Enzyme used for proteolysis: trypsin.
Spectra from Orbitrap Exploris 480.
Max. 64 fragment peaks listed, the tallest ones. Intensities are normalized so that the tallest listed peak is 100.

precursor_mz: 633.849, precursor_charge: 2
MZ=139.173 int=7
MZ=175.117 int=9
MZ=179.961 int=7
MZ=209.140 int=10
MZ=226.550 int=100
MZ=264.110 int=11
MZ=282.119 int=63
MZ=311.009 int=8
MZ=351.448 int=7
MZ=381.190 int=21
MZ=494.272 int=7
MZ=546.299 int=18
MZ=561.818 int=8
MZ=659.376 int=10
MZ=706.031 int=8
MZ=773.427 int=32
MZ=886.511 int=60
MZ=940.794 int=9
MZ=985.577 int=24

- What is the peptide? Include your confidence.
  1) SGHVINLGSVAGR	almost certain

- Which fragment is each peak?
  175.117  y1
546.299  y6
659.376  y7
773.427  y8
886.511  y9
985.577  y10
561.818  y11(2+)
282.119  b3
381.190  b4
494.272  b5
264.110  b3-18

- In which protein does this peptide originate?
  NAD-binding protein (FOMPIDRAFT_158881, S8ELN7, Fomitopsis schrenkii), residues 177 to 189.

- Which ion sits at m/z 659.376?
  At m/z 659.376 the ion is y7, which denotes the last 7 residues (LGSVAGR), charge 1+.